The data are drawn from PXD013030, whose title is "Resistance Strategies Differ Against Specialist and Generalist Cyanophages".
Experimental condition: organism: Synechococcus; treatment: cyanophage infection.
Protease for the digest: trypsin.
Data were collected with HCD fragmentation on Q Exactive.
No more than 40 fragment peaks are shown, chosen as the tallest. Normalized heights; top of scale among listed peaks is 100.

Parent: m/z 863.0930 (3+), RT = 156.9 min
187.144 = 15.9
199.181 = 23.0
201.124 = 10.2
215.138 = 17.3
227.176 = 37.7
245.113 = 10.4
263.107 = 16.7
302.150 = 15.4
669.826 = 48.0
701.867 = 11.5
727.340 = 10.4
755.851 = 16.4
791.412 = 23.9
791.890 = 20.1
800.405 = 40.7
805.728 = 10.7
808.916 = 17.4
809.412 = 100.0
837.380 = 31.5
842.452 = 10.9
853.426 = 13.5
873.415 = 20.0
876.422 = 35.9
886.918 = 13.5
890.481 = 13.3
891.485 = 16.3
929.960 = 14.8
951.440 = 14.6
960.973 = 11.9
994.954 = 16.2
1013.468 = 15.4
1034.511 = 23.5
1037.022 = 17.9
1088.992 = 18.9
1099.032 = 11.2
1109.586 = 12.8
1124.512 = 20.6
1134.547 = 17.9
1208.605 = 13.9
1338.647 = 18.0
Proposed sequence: LLLASTSEVYGDPEVHPQPESYR
Posterior probability: 99%
Matched intensity: 37% | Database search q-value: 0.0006 | Measured neutral mass: 2586.257 Da | Order not shown by the fragments: S5-T6, P13-H16, P17-R23
Labelled peaks: 876.422 -> y7, 1338.647 -> y11, 669.826 -> y11^2, 727.340 -> y12^2, 755.851 -> y13^2, 837.380 -> y14^2, 886.918 -> y15^2, 951.440 -> y16^2, 994.954 -> y17^2, 1088.992 -> y19^2, 1124.512 -> y20^2, 227.176 -> b2, 199.181 -> a2